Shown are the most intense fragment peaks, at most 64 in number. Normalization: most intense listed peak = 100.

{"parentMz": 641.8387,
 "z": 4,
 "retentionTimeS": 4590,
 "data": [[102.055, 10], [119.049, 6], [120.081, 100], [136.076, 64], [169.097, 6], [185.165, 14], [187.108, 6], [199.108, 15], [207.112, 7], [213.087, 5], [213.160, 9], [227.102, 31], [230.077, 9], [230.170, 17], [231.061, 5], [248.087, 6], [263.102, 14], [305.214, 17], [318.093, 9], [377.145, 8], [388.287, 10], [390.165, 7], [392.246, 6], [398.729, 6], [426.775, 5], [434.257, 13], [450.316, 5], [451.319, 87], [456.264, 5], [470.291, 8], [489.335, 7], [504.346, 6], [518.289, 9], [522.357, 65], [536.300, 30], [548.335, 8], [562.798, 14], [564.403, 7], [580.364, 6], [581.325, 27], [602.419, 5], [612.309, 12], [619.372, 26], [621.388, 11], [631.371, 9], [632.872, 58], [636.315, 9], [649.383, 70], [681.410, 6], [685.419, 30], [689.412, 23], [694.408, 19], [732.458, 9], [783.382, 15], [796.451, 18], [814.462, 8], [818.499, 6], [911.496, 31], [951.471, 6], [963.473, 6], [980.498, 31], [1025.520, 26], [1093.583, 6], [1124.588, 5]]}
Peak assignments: 451.32 = y1 +K[+304.2071], 522.36 = y2 +A, 685.42 = y3 +Y, 814.46 = y4 +E, 456.26 = y5^2+ +P, 392.25 = b1 +[+304.2071]-S, 536.30 = b3 +GS, 649.38 = b4 +L, 796.45 = b5 +F, 1025.52 = b7 +DN, 1124.59 = b8 +V, 504.35 = y2-18, 398.73 = y4-18^2+, 518.29 = b3-18, 631.37 = b4-18, 621.39 = a4, 169.10 = internal-VS-18, 185.17 = internal-VL-28, 187.11 = internal-VS, 199.11 = internal-PE-28, 213.09 = internal-DP, 213.16 = internal-VL, 227.10 = internal-PE, 230.08 = internal-DN, 231.06 = internal-DD, 263.10 = internal-FD, 318.09 = internal-SDD, 377.15 = internal-FDN, 390.17 = internal-PEY, 102.06 = immonium E, 120.08 = immonium F, 136.08 = immonium Y, 305.21 = cleaved tag
Peptide call: [+304.2071]-SGSLFDNVLVSDDPEYAK[+304.2071]
Match confidence: 0.99
Molecular formula: C102[13C]14H180N22[15N]4O38
Calculated monoisotopic mass: 2563.3303 Da
Precursor mass error: -1.8 ppm
Precursor neutral mass: 2563.326 Da

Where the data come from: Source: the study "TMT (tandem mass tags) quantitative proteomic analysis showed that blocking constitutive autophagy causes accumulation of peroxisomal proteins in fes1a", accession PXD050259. Origin (species): Arabidopsis thaliana. The sample: material: seedlings; medium: MS solid medium. The digestion used trypsin. Acquisition: HCD on Q Exactive HF.